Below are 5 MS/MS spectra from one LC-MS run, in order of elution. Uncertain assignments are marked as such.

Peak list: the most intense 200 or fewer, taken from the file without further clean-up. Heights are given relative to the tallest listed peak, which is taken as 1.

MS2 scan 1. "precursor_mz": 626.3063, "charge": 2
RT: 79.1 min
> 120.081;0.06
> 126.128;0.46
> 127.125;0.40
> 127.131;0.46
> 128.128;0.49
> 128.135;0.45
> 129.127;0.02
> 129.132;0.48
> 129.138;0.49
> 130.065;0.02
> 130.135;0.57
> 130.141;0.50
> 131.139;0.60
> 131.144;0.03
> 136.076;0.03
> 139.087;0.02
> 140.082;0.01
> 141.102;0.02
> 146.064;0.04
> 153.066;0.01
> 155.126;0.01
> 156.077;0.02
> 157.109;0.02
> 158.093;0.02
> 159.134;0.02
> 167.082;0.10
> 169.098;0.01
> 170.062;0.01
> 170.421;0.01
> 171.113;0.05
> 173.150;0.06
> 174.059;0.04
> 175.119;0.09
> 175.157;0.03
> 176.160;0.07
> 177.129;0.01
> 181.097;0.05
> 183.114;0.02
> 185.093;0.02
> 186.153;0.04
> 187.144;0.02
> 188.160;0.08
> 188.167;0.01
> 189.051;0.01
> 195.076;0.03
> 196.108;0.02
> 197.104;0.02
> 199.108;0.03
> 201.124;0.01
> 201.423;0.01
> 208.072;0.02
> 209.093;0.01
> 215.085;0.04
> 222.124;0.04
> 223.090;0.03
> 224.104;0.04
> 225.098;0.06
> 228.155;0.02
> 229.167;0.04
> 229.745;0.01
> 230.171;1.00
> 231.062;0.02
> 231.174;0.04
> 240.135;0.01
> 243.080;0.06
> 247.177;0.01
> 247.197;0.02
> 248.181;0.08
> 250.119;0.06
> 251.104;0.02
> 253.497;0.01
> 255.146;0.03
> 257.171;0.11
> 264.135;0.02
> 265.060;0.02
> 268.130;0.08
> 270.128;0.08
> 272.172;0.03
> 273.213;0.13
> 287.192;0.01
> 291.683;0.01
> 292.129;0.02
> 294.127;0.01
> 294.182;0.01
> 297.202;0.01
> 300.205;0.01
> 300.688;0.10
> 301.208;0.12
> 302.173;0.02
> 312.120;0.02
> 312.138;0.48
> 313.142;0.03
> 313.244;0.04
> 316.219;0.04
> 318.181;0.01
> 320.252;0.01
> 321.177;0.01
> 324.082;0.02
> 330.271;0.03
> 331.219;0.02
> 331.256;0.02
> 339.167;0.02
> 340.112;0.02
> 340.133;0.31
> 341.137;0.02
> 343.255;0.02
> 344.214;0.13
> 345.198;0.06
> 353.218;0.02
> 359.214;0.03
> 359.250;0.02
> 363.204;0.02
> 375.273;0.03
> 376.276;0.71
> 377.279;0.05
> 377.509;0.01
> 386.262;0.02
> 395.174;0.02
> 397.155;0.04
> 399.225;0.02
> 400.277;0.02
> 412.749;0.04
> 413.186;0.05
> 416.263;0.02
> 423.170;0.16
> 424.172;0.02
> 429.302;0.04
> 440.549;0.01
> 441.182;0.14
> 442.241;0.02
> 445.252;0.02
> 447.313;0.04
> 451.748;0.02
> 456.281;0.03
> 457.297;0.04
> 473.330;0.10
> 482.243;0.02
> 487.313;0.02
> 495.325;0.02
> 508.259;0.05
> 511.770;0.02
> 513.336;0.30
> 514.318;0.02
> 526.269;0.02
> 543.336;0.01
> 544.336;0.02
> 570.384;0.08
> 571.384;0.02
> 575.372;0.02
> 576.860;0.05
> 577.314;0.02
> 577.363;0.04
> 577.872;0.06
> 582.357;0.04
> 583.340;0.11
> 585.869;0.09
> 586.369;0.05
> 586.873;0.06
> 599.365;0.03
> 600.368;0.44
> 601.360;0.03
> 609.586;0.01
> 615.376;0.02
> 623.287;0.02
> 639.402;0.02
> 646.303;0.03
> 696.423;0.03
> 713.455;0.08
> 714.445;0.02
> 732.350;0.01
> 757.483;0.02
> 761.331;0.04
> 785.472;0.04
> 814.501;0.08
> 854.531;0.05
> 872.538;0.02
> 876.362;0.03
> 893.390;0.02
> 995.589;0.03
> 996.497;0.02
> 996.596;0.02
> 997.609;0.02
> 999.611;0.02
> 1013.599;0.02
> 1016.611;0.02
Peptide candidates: {"[Acetyl]-MS[Phospho]PTISHK[TMT6plex]": "99%"}
Peak annotations:
m/z 126.128: reporter
m/z 127.125: reporter
m/z 127.131: reporter
m/z 128.128: reporter
m/z 128.135: reporter
m/z 129.127: reporter
m/z 129.132: reporter
m/z 129.138: reporter
m/z 130.135: reporter
m/z 130.141: reporter
m/z 131.139: reporter
m/z 131.144: reporter
m/z 146.064: a1
m/z 174.059: b1
m/z 230.171: whole tag
m/z 231.174: whole tag 13C
m/z 243.080: b2-H3PO4
m/z 302.173: TIS internal
m/z 340.133: b3-H3PO4
m/z 341.137: b3-H3PO4 13C
m/z 359.250: y1-NH3
m/z 376.276: y1
m/z 377.279: y1 13C
m/z 399.225: PTIS internal
m/z 441.182: b4-H3PO4
m/z 456.281: y6++
m/z 495.325: y2-H2O
m/z 513.336: y2
m/z 577.314: precursor-H3PO4++
m/z 582.357: y3-H2O
m/z 583.340: y3-NH3
m/z 600.368: y3
m/z 696.423: y4-NH3
m/z 713.455: y4
m/z 814.501: y5

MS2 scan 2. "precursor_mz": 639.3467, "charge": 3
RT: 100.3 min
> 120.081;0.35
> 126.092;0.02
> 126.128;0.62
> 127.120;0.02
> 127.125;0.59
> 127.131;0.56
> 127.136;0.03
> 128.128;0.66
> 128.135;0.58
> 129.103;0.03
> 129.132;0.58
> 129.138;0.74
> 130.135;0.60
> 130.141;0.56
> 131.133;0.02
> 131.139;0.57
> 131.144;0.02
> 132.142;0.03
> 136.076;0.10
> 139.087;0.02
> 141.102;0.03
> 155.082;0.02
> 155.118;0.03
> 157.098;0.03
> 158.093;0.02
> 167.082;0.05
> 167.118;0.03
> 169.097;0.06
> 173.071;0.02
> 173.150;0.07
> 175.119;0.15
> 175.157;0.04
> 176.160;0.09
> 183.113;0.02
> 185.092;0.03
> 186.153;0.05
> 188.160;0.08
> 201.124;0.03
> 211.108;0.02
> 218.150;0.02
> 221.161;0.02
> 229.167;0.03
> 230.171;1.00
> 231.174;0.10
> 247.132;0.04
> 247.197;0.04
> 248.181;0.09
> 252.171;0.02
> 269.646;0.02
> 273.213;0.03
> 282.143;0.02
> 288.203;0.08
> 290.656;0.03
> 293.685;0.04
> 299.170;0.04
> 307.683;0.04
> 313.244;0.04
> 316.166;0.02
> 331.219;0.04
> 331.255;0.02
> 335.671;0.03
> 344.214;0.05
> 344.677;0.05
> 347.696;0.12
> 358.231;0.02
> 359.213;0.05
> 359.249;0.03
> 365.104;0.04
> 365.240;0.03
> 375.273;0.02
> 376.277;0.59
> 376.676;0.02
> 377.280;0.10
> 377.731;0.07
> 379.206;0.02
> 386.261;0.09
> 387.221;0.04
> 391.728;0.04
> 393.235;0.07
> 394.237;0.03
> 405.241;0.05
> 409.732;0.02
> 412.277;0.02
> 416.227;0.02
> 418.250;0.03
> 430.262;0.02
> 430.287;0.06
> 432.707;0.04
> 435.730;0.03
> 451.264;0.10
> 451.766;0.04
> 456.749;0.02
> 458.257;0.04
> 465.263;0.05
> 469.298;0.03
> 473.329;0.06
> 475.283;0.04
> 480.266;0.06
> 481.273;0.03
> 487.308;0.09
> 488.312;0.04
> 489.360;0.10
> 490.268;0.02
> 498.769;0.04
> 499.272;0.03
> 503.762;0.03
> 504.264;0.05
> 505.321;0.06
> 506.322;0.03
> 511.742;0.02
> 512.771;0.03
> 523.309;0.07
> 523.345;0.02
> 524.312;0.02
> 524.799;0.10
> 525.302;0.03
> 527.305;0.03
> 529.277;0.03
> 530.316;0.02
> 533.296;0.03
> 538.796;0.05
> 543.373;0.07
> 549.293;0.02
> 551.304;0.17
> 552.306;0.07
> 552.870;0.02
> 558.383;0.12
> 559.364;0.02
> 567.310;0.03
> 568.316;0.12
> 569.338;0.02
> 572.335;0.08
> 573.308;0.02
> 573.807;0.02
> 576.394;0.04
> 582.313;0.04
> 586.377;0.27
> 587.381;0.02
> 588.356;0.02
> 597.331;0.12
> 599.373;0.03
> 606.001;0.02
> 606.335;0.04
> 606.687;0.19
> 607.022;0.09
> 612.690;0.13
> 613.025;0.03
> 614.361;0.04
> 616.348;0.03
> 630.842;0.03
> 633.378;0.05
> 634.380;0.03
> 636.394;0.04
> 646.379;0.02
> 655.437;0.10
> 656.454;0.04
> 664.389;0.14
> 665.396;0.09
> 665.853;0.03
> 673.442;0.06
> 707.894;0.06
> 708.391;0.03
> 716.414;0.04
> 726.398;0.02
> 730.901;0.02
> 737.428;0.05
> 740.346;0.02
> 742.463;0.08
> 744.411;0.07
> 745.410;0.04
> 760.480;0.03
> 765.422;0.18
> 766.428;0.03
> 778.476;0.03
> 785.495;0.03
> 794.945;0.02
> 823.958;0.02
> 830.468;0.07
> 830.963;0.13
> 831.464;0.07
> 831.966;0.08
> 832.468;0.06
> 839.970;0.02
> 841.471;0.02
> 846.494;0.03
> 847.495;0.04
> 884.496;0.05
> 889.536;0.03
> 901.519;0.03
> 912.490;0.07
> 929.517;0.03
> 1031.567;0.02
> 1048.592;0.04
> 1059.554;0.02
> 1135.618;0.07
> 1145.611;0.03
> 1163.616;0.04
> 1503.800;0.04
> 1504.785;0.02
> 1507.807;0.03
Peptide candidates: {"[TMT6plex]-NNRPAFFS[Phospho]PSLK[TMT6plex]": "70%", "[TMT6plex]-NNRPAFFSPS[Phospho]LK[TMT6plex]": "30%"}
Same sequence; the site is what is uncertain.
Peak annotations, assuming the first:
m/z 120.081: imm(F)
m/z 126.128: reporter
m/z 127.120: reporter
m/z 127.125: reporter
m/z 127.131: reporter
m/z 127.136: reporter
m/z 128.128: reporter
m/z 128.135: reporter
m/z 129.132: reporter
m/z 129.138: reporter
m/z 130.135: reporter
m/z 130.141: reporter
m/z 131.133: reporter
m/z 131.139: reporter
m/z 131.144: reporter
m/z 132.142: reporter 13C
m/z 230.171: whole tag
m/z 231.174: whole tag 13C
m/z 299.170: b3-NH3++
m/z 307.683: b3++
m/z 316.166: PAF internal
m/z 344.214: b1
m/z 347.696: b4-NH3++
m/z 359.249: y1-NH3
m/z 376.277: y1
m/z 377.280: y1 13C
m/z 391.728: b5++
m/z 430.262: a2
m/z 456.749: b6-NH3++
m/z 458.257: b2
m/z 465.263: b6++
m/z 489.360: y2
m/z 538.796: b7++
m/z 558.383: y3-H2O
m/z 559.364: y3-NH3
m/z 573.308: b8-H3PO4++
m/z 573.807: b8-H3PO4++ 13C
m/z 576.394: y3
m/z 597.331: b3-NH3
m/z 606.687: precursor-H3PO4+++
m/z 607.022: precursor-H3PO4+++ 13C
m/z 614.361: b3
m/z 655.437: y4-H2O
m/z 673.442: y4
m/z 742.463: y5-H3PO4
m/z 765.422: b5-NH3
m/z 766.428: b5-NH3 13C
m/z 889.536: y6-H3PO4
m/z 901.519: a6
m/z 912.490: b6-NH3
m/z 929.517: b6
m/z 1059.554: b7-NH3
m/z 1145.611: b8-H3PO4

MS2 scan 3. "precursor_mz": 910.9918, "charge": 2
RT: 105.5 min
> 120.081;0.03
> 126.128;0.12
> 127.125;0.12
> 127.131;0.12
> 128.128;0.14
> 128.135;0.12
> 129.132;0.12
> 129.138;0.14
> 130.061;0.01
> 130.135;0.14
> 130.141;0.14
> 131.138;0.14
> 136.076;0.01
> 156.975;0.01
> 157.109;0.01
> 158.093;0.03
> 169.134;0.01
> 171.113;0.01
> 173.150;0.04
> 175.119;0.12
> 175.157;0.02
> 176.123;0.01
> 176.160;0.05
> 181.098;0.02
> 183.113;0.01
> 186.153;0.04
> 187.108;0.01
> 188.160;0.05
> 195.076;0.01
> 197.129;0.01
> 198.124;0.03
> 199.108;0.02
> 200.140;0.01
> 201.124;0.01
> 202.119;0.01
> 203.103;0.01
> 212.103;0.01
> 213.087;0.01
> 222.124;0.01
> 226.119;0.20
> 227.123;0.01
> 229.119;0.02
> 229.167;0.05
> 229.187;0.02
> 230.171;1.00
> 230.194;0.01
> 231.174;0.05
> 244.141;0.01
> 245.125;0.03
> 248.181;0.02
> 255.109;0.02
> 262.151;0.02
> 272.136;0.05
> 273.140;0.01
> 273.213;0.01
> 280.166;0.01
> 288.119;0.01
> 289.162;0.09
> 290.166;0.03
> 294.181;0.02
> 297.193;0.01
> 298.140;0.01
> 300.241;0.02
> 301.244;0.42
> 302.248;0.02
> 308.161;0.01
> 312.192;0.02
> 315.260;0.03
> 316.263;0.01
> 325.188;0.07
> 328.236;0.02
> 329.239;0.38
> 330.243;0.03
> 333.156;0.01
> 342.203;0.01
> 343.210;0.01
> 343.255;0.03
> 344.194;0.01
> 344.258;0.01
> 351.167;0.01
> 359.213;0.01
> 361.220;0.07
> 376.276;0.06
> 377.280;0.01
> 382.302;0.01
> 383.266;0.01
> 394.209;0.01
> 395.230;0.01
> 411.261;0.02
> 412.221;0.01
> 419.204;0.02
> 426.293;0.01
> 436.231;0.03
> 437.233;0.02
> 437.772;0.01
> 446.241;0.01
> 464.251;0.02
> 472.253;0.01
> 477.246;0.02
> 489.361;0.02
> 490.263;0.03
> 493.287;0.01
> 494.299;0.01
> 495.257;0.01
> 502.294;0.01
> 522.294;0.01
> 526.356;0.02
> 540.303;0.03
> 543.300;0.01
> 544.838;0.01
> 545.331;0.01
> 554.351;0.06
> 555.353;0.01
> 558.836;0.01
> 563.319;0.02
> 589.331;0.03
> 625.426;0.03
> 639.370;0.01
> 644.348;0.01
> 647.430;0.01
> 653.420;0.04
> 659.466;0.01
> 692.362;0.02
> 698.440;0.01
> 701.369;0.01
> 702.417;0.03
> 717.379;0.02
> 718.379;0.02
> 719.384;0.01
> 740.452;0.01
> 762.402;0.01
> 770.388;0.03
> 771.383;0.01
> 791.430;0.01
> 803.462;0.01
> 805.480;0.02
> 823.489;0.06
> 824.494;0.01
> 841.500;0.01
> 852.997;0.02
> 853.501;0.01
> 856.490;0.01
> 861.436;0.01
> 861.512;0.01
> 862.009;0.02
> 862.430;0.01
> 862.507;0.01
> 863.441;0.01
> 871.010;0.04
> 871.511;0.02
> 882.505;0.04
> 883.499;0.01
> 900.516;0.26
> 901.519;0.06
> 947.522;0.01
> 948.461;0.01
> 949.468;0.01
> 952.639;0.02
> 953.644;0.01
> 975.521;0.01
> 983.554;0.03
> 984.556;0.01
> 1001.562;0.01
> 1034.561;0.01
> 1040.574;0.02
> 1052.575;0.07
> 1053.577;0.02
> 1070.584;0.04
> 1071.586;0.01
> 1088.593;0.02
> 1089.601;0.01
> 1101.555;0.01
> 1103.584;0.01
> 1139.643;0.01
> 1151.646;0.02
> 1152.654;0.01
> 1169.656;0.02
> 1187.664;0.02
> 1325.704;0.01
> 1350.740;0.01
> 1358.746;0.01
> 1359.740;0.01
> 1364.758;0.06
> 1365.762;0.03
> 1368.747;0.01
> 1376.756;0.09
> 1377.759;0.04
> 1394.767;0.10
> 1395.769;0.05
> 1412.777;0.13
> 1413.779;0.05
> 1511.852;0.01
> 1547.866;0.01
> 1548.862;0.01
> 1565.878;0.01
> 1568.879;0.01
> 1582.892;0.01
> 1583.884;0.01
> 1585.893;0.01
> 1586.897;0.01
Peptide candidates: {"[TMT6plex]-VPQVST[Phospho]PTLVEVSR": "95%"}
Peak annotations:
m/z 126.128: reporter
m/z 127.125: reporter
m/z 127.131: reporter
m/z 128.128: reporter
m/z 128.135: reporter
m/z 129.132: reporter
m/z 129.138: reporter
m/z 130.135: reporter
m/z 130.141: reporter
m/z 131.138: reporter
m/z 157.109: y1-H2O
m/z 158.093: y1-NH3
m/z 175.119: y1
m/z 176.123: y1 13C
m/z 230.171: whole tag
m/z 231.174: whole tag 13C
m/z 244.141: y2-H2O
m/z 245.125: y2-NH3
m/z 262.151: y2
m/z 294.181: PTL-H2O internal
m/z 301.244: a1
m/z 302.248: a1 13C
m/z 312.192: PTL internal
m/z 325.188: PQV internal
m/z 329.239: b1
m/z 330.243: b1 13C
m/z 342.203: LVE internal
m/z 343.210: y3-H2O
m/z 344.194: y3-NH3
m/z 361.220: y3
m/z 411.261: PTLV internal
m/z 412.221: PQVS internal
m/z 426.293: b2
m/z 472.253: y4-H2O
m/z 490.263: y4
m/z 526.356: a3
m/z 540.303: PTLVE internal
m/z 554.351: b3
m/z 555.353: b3 13C
m/z 589.331: y5
m/z 625.426: a4
m/z 639.370: PTLVEV internal
m/z 653.420: b4
m/z 702.417: y6
m/z 740.452: b5
m/z 803.462: y7
m/z 823.489: b6-H3PO4
m/z 824.494: b6-H3PO4 13C
m/z 862.009: precursor-H3PO4++
m/z 862.507: precursor-H3PO4++ 13C
m/z 882.505: y8-H2O
m/z 900.516: y8
m/z 901.519: y8 13C
m/z 983.554: y9-H3PO4
m/z 984.556: y9-H3PO4 13C
m/z 1070.584: y10-H3PO4
m/z 1071.586: y10-H3PO4 13C
m/z 1101.555: b8-H2O
m/z 1169.656: y11-H3PO4
m/z 1394.767: y13-H3PO4
m/z 1395.769: y13-H3PO4 13C

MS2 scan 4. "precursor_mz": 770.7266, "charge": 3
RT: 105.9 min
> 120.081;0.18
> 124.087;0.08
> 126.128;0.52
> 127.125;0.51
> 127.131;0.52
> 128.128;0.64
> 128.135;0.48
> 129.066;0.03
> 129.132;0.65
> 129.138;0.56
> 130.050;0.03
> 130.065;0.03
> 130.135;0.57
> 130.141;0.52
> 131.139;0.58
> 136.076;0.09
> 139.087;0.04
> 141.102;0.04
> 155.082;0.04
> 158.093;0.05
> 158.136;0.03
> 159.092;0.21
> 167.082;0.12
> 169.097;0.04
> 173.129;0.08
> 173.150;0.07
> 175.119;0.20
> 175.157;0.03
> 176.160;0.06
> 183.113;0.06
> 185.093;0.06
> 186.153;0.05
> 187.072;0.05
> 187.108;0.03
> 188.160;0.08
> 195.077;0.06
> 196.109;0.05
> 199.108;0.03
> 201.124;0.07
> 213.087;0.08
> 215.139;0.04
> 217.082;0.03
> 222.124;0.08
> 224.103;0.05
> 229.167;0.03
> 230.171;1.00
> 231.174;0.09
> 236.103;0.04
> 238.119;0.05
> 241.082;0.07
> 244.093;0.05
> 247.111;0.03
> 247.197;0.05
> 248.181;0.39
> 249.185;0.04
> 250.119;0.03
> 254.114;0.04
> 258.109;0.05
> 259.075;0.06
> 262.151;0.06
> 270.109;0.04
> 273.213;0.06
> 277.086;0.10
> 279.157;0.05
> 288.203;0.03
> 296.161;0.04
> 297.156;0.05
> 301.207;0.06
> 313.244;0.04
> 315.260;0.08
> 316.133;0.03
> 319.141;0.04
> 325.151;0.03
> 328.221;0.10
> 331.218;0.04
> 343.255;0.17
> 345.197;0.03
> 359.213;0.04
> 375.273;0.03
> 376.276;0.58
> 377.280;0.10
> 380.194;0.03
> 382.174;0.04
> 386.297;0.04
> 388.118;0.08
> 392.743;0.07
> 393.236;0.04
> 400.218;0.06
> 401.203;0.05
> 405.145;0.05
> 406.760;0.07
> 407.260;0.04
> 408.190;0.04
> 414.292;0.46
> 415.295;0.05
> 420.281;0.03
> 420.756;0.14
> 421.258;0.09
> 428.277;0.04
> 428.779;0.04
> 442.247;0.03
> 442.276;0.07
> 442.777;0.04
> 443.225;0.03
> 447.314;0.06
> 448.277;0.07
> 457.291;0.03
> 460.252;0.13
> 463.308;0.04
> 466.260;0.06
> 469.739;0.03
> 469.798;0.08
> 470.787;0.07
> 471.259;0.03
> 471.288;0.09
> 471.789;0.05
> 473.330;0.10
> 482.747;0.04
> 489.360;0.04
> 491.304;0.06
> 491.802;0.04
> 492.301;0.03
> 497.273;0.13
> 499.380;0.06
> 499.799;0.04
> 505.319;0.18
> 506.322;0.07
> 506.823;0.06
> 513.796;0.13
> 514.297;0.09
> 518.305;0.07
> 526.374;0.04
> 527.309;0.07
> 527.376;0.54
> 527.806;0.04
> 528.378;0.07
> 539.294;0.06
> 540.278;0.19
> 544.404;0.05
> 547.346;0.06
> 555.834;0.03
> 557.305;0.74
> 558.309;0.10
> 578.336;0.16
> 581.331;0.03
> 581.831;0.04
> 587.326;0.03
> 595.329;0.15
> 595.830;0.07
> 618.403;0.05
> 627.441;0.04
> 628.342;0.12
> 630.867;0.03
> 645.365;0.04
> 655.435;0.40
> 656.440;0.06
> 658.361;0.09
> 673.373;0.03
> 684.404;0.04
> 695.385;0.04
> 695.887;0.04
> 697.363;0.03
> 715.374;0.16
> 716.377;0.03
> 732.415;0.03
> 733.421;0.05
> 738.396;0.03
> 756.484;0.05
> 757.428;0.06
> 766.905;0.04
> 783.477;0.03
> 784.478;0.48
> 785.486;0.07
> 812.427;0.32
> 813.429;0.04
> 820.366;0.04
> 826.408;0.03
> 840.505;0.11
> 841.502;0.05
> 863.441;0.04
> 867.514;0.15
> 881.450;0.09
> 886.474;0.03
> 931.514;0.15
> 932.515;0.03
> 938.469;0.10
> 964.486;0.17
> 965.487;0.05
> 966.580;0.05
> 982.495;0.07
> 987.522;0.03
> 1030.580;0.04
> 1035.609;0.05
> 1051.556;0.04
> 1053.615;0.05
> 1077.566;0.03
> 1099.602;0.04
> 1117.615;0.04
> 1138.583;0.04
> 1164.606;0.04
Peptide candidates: {"[TMT6plex]-LAIQEM[Oxidation]VSLTS[Phospho]PSAPPTSR": "90%", "[TMT6plex]-LAIQEM[Oxidation]VSLT[Phospho]SPSAPPTSR": "5%"}
Same sequence; the site is what is uncertain.
Peak annotations, assuming the first:
m/z 126.128: reporter
m/z 127.125: reporter
m/z 127.131: reporter
m/z 128.128: reporter
m/z 128.135: reporter
m/z 129.132: reporter
m/z 129.138: reporter
m/z 130.135: reporter
m/z 130.141: reporter
m/z 131.139: reporter
m/z 158.093: y1-NH3
m/z 175.119: y1
m/z 230.171: whole tag
m/z 231.174: whole tag 13C
m/z 262.151: y2
m/z 279.157: y5++
m/z 296.161: PPT internal
m/z 315.260: a1
m/z 343.255: b1
m/z 386.297: a2
m/z 405.145: QEM[Oxidation] internal
m/z 414.292: b2
m/z 415.295: b2 13C
m/z 443.225: y4-NH3
m/z 460.252: y4
m/z 499.380: a3
m/z 527.376: b3
m/z 528.378: b3 13C
m/z 539.294: y5-H2O
m/z 540.278: y5-NH3
m/z 557.305: y5
m/z 558.309: y5 13C
m/z 627.441: a4
m/z 628.342: y6
m/z 655.435: b4
m/z 656.440: b4 13C
m/z 697.363: y7-H2O
m/z 715.374: y7
m/z 716.377: y7 13C
m/z 756.484: a5
m/z 784.478: b5
m/z 785.486: b5 13C
m/z 812.427: y8
m/z 813.429: y8 13C
m/z 867.514: b6-CH4SO
m/z 881.450: y9-H3PO4
m/z 931.514: b6
m/z 932.515: b6 13C
m/z 966.580: b7-CH4SO
m/z 982.495: y10-H3PO4
m/z 1030.580: b7
m/z 1053.615: b8-CH4SO
m/z 1099.602: b8-H2O
m/z 1117.615: b8

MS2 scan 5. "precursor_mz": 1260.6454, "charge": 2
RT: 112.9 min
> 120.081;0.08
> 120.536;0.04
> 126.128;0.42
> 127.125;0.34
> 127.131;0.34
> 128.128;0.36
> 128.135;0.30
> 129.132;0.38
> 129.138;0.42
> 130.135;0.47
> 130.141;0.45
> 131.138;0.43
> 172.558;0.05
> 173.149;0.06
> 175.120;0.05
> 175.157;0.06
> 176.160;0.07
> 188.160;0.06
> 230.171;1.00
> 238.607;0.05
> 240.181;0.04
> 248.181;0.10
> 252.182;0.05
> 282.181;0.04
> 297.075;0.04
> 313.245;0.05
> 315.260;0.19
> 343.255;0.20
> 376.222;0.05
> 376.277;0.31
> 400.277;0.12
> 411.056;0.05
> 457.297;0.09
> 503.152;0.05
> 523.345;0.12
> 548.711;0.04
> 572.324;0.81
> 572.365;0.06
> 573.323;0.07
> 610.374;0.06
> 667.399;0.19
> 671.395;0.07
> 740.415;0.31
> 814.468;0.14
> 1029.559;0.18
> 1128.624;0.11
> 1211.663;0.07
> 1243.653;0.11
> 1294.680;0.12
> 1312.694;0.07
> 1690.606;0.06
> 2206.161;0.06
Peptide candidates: {"[TMT6plex]-LGGDVS[Phospho]PTQIDVSQFGSFK[TMT6plex]": "95%"}
Peak annotations:
m/z 120.081: imm(F)
m/z 126.128: reporter
m/z 127.125: reporter
m/z 127.131: reporter
m/z 128.128: reporter
m/z 128.135: reporter
m/z 129.132: reporter
m/z 129.138: reporter
m/z 130.135: reporter
m/z 130.141: reporter
m/z 131.138: reporter
m/z 230.171: whole tag
m/z 315.260: a1
m/z 343.255: b1
m/z 376.277: y1
m/z 400.277: b2
m/z 457.297: b3
m/z 523.345: y2
m/z 572.324: b4
m/z 573.323: b4 13C
m/z 610.374: y3
m/z 667.399: y4
m/z 671.395: b5
m/z 740.415: b6-H3PO4
m/z 814.468: y5
m/z 1029.559: y7
m/z 1128.624: y8
m/z 1211.663: precursor-H3PO4++
m/z 1243.653: y9
m/z 1294.680: b11-H3PO4

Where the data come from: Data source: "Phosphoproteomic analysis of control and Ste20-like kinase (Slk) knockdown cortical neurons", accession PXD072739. The specimen is from Mus musculus. Recorded for this sample: material: cultured cortical neurons; time: 14-15 days in vitro; medium: Basal Medium Eagle with B-27, FBS, glucose, L-glutamine; extract: phosphopeptide enrichment; mixed conditions: control vector (channels 126-128C) and Slk knockdown shRNA (channels 129N-131). The sample was digested using trypsin. Acquisition details: instrument Q Exactive, fragmentation HCD.